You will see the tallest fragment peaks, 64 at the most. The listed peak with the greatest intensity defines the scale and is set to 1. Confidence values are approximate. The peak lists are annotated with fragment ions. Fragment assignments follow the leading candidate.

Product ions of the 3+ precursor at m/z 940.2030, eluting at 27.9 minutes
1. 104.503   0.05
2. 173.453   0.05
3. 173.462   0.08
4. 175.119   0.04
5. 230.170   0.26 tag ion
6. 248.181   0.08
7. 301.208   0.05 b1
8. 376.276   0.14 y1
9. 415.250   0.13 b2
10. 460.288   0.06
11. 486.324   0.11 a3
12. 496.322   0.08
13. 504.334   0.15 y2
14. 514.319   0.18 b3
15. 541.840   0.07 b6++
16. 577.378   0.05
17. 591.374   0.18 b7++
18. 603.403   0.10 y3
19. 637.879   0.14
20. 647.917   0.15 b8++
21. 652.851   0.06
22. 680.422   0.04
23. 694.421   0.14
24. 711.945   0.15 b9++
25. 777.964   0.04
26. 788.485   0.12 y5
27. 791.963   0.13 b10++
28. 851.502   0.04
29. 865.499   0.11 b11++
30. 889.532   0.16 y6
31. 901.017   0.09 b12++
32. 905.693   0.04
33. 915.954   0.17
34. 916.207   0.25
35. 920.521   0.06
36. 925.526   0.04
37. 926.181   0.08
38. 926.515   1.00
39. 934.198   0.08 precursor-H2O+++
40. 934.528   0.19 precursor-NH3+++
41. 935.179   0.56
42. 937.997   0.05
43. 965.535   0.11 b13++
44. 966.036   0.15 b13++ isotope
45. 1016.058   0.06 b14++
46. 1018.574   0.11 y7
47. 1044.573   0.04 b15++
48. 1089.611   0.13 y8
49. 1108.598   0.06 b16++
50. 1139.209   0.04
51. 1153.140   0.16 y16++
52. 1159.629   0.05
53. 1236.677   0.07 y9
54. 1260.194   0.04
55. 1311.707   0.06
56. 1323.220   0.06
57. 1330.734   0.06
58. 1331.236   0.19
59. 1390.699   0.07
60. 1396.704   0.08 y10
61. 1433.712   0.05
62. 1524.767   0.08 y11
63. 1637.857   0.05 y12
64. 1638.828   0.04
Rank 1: (tmt)-ANVPNK(tmt)VIQC(cam)FAETGQVQK(tmt), 0.99
Mods: a TMT 6/10/11-plex tag on the N-terminus, a TMT 6/10/11-plex tag on K6, carbamidomethylation on C10 and a TMT 6/10/11-plex tag on K19; Chemical formula: C116[13C]12H211N30[15N]3O35S; Monoisotopic mass: 2817.5780 Da; Mass error: +3.3 ppm; Backbone bonds with an ion: 16 of 18; Protein's organism: Homo sapiens; Stretches of unproven order: P4-K6

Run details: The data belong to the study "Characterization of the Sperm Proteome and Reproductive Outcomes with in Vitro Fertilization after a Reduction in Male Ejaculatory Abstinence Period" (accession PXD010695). Organism: Homo sapiens. The sample: material: sperm from semen; clinical group: normal. The peptides result from digestion with trypsin. Fragmentation: HCD; instrument: Orbitrap Fusion.